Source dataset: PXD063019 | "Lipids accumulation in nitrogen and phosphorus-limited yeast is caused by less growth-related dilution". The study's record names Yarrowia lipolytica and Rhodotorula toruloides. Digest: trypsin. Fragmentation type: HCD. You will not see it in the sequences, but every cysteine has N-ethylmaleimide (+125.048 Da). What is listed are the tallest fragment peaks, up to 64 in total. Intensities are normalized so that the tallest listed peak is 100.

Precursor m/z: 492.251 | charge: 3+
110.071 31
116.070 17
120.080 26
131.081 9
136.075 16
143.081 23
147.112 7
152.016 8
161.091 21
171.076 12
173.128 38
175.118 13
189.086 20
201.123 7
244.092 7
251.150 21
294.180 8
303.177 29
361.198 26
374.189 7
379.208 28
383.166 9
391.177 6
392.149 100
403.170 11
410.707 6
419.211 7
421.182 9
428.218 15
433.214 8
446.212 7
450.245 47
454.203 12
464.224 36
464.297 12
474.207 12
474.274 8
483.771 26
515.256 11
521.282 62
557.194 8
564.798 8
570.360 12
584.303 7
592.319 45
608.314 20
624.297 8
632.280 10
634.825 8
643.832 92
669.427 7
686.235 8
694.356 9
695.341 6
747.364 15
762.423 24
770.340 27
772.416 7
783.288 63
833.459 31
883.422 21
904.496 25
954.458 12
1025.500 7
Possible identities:
* STASSHAAGLAAFGAR (prob. 99%)
PTMs: none
Calculated mass: 1473.7324 Da
Matched intensity: 50%
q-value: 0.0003
Observed mass: 1473.731 Da
Order taken from the database: S5-H6, G14-A15
Fragment assignments: y14²⁺ (643.832), y5 (521.282), y4 (450.245), y6 (592.319), y9 (833.459), imm(H) (110.071), y3 (303.177), b9 (770.340), imm(F) (120.080), y10 (904.496), y8 (762.423), int. AA (143.081), b10 (883.422), a2 (161.091), b2 (189.086), y13²⁺ (608.314), y1 (175.118), b11 (954.458), b2-H2O (171.076), y15²⁺ (694.356), int. ASSH (383.166), y4-NH3 (433.214), y12²⁺ (564.798), y14-H2O²⁺ (634.825), b12 (1025.500)